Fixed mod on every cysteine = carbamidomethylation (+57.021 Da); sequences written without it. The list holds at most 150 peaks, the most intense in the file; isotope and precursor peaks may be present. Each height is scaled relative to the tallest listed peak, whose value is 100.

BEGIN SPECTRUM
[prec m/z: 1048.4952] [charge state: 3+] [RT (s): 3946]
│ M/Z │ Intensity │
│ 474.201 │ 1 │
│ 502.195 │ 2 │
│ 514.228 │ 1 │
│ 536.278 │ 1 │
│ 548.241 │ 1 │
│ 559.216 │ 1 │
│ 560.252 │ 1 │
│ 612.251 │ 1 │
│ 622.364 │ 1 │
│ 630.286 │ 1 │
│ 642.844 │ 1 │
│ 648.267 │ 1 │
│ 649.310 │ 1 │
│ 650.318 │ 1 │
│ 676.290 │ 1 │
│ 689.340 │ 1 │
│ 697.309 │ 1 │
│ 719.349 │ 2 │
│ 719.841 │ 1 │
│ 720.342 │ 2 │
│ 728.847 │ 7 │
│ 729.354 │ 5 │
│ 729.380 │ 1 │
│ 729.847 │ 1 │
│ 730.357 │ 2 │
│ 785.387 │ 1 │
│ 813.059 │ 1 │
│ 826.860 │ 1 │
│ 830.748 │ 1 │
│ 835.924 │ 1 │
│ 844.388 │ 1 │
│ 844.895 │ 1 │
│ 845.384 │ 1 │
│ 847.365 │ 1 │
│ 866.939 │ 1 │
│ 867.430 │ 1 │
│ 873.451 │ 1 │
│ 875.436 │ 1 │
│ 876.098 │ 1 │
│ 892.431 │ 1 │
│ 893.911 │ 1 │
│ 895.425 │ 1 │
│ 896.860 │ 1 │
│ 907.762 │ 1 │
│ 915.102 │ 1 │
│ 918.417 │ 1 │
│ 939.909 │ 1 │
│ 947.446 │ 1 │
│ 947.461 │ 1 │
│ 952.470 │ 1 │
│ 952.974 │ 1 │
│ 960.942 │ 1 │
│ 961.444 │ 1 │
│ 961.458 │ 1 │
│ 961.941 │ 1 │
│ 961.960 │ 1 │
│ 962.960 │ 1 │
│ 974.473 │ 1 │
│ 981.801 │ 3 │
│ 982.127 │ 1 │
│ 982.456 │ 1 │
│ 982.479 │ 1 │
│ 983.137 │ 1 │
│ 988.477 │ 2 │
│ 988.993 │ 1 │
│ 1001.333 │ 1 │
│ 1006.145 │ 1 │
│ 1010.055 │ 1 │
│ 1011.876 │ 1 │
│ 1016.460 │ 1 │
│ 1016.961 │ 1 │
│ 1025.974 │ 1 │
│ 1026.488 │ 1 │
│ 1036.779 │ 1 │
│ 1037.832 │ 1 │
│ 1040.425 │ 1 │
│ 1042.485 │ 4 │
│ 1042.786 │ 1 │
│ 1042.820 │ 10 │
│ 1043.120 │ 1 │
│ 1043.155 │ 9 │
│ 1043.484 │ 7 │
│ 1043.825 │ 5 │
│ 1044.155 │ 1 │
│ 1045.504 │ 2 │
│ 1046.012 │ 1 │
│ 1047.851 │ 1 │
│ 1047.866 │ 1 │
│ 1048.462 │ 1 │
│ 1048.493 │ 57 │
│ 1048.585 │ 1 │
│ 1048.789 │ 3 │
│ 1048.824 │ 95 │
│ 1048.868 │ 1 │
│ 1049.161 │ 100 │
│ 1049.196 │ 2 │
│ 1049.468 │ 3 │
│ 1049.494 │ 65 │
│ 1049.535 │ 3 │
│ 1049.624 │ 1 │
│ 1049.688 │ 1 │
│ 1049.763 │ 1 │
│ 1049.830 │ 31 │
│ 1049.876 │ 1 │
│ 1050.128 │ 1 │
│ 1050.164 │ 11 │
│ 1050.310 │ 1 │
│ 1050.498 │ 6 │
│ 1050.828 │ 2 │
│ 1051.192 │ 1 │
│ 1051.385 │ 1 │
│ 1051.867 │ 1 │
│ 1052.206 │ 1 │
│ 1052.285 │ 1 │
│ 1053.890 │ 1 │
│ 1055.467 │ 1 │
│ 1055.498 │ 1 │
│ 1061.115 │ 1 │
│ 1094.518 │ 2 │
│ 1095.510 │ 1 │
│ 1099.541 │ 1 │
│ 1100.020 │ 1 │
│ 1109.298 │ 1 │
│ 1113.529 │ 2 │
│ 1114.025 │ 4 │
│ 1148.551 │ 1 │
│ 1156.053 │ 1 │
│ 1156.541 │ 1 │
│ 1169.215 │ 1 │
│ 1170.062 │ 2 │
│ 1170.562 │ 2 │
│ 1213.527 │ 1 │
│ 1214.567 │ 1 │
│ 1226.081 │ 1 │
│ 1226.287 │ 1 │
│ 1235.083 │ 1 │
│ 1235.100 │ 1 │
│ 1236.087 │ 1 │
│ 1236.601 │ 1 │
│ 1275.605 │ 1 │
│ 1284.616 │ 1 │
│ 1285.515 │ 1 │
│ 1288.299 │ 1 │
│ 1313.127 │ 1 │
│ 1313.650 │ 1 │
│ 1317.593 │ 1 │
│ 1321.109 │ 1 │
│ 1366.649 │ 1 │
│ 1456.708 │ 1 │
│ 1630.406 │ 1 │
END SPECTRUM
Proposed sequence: no reliable match
Precursor neutral mass: 3142.464 Da

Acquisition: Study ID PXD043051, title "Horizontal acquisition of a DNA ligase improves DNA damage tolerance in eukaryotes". Taxonomy: Adineta vaga. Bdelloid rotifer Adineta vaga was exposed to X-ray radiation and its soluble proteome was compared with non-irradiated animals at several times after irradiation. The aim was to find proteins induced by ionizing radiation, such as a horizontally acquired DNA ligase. Protease: trypsin. Acquisition instrument: timsTOF Pro.